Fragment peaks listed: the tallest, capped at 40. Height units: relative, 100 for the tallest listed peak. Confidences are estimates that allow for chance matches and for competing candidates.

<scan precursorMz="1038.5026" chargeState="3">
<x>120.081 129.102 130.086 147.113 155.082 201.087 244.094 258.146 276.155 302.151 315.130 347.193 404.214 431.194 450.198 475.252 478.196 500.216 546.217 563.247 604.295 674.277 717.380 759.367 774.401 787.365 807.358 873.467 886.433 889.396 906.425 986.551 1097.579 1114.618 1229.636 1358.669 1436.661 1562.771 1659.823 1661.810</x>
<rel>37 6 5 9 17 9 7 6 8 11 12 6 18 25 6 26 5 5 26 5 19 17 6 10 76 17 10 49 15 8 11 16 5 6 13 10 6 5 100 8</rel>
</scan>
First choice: AENYSLEVGSGSFIPGFEDQLVGLEAGAEK [secure, 99%]
Modified residues: none; Calculated monoisotopic mass: 3112.4877 Da; Precursor mass error: -0.6 ppm; Cleavages seen: 20 of 29; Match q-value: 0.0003; From protein: Trigger factor (tig, P80698); Observed mass: 3112.486 Da
Assignments:
120.081: immonium F
129.102: y1-H2O
130.086: y1-NH3
147.113: y1
155.082: internal-PG
201.087: b2
244.094: internal-EN
258.146: y2-H2O
276.155: y2
302.151: internal-PGF
315.130: b3
347.193: y3
404.214: y4
431.194: internal-PGFE
450.198: a4
475.252: y5
478.196: b4
546.217: internal-PGFED
604.295: y6
674.277: internal-PGFEDQ
717.380: y7
774.401: y8
807.358: b7
873.467: y9
889.396: b8-NH3
906.425: b8
986.551: y10
1097.579: y11-NH3
1114.618: y11
1229.636: y12
1358.669: y13
1436.661: b14-H2O
1562.771: y15
1659.823: y16

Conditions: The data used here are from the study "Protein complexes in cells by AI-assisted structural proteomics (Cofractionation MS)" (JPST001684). The sample was prepared from Bacillus subtilis subsp. subtilis str. 168. Protease: trypsin. What were the spectra measured on? Q Exactive.